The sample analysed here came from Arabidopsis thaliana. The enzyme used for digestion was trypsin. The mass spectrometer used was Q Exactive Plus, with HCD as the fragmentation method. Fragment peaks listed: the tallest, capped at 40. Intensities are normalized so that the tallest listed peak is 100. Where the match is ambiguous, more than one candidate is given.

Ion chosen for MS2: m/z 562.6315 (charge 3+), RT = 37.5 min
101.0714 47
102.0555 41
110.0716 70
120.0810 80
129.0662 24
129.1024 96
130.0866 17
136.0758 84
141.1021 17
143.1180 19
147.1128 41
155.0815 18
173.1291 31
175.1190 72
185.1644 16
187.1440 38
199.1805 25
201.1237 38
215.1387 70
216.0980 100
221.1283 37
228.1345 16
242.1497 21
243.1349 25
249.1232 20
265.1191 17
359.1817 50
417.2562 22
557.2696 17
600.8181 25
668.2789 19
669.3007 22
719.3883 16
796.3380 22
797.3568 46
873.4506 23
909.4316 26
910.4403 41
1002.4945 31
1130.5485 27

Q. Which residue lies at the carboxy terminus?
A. That is arginine (R).

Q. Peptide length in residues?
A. 13 residues in total.

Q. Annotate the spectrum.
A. {"y1": 175.1190, "y2": 417.2562, "y6": 873.4506, "y7": 1002.4945, "y8": 1130.5485, "b2": 243.1349, "y8-NH3^2+": 557.2696, "b8-H2O": 910.4403, "a2": 215.1387, "Q immonium": 101.0714, "E immonium": 102.0555}

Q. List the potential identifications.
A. IESLIQEDQNVK[+114.0429]R (0.99)

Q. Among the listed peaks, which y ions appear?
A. y1, y2, y6, y7 and y8.

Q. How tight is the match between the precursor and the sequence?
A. The theoretical value, m/z 562.6321, yields a relative error of -1.0 ppm.